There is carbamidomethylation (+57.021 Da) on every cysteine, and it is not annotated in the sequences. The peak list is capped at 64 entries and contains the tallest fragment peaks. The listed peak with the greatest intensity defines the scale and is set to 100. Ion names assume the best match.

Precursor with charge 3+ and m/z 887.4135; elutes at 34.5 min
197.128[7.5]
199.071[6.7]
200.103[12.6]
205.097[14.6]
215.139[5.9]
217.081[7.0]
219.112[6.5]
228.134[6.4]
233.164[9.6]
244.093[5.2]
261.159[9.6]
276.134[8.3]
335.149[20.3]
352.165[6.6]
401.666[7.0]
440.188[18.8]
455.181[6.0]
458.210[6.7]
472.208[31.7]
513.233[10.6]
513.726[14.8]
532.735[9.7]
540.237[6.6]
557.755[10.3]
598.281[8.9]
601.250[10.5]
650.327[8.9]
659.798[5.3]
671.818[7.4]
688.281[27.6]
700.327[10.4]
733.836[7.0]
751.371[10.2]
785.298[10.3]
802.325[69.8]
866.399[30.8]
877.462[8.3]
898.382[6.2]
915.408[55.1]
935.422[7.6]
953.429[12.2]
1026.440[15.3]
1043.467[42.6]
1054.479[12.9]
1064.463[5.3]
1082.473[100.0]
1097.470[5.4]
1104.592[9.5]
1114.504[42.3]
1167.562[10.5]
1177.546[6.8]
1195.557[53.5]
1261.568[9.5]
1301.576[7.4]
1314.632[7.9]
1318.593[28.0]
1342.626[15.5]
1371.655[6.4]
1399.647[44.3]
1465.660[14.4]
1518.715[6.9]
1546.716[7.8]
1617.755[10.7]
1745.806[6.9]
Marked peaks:
335.149: y2 +CR
472.208: y3 +H
601.250: y4 +E
688.281: y5 +S
802.325: y6 +N
401.666: y6²⁺
915.408: y7 +I
458.210: y7²⁺
1043.467: y8 +Q
1114.504: y9 +A
557.755: y9²⁺
1261.568: y10 +F
1318.593: y11 +G
659.798: y11²⁺
1465.660: y12 +F
440.188: b4
650.327: b6 +PL
751.371: b7 +T
866.399: b8 +D
953.429: b9 +S
1082.473: b10 +E
1195.557: b11 +I
598.281: b11²⁺
1342.626: b12 +F
671.818: b12²⁺
1399.647: b13 +G
700.327: b13²⁺
1546.716: b14 +F
1617.755: b15 +A
1745.806: b16 +Q
455.181: y3-NH3
785.298: y6-NH3
898.382: y7-NH3
1026.440: y8-NH3
513.233: y8-H2O²⁺
513.726: y8-NH3²⁺
1097.470: y9-NH3
1301.576: y11-NH3
935.422: b9-H2O
1064.463: b10-H2O
532.735: b10-H2O²⁺
1177.546: b11-H2O
199.071: a2
1054.479: a10
1167.562: a11
1314.632: a12
1371.655: a13
1518.715: a14
197.128: int LT-H2O
200.103: int AQ
205.097: int FG
215.139: int LT
217.081: int TD
219.112: int FA
228.134: int IN
233.164: int IF-CO
261.159: int IF
276.134: int GFA
352.165: int FGF
Peptide call: EN[-17.0265]GRPLTDSEIFGFAQINSEHCR (confidence 0.60)
Precursor neutral mass: 2659.219 Da

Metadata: The enzyme used for digestion was trypsin. Peptides were fragmented with HCD and the spectra were recorded on Q Exactive.